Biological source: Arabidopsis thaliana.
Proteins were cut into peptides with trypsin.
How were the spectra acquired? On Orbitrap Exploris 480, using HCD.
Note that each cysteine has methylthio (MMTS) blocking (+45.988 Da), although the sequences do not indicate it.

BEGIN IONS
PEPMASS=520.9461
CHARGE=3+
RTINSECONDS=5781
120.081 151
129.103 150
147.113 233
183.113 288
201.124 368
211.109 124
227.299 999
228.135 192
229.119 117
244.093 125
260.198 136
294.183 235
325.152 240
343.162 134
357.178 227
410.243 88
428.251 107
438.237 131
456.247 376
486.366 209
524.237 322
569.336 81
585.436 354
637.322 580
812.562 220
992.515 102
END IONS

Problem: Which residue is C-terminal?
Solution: Lysine, symbol K.

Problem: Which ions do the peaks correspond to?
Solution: 147.113 is y1 | 294.183 is y2 | 524.237 is y4 | 637.322 is y5 | 992.515 is y8 | 229.119 is b2 | 357.178 is b3 | 456.247 is b4 | 569.336 is b5 | 129.103 is y1-18 | 211.109 is b2-18 | 438.237 is b4-18 | 201.124 is a2 | 428.251 is a4 | 228.135 is int. QV | 244.093 is int. DQ | 343.162 is int. DQV | 120.081 is immonium F

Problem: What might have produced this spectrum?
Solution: {"IDQVINQLLN(+0.98)DFK": 0.95}

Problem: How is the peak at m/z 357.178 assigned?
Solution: That's b3 at m/z 357.178, in other words the first 3 residues (IDQ), charge 1+.

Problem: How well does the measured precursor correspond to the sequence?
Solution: The calculated m/z comes out at 520.9471, for an error of -2.0 ppm.